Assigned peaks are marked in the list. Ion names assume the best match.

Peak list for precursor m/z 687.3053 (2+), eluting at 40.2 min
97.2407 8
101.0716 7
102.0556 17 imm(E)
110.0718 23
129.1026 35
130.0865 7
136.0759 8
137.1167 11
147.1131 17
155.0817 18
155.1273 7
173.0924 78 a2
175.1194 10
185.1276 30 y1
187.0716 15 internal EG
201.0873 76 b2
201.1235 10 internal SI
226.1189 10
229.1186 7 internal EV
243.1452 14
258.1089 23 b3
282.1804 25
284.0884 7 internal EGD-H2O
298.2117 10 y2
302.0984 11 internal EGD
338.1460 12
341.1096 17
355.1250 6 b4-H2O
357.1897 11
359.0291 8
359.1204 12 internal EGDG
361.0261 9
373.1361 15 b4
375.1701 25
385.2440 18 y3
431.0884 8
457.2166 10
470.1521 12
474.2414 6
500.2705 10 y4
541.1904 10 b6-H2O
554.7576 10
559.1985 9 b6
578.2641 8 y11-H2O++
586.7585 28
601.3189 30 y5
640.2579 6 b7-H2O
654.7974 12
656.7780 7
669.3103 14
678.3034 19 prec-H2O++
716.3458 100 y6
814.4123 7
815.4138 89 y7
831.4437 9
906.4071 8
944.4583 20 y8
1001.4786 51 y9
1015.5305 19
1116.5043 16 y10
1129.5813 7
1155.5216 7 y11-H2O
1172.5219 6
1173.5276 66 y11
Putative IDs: {"AEGDGEVDTDSIR[Label:13C(6)15N(4)]": "confident"}
Mass error: -1.6 ppm
Matched intensity: 63%
Bond coverage: 11 of 12
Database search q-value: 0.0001
Protein match: Lamin-B receptor (LBR, Q8MLV1)
Location: 201-213
Protein's organism: Drosophila melanogaster
Observed mass: 1372.596 Da

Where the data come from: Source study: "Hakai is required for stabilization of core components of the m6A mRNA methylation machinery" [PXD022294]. The analysed material came from Drosophila melanogaster. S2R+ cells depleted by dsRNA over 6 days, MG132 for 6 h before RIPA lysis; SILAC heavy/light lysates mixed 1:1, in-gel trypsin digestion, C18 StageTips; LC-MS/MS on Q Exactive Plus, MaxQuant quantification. Enzyme: trypsin. Instrument and fragmentation method: Q Exactive Plus, HCD.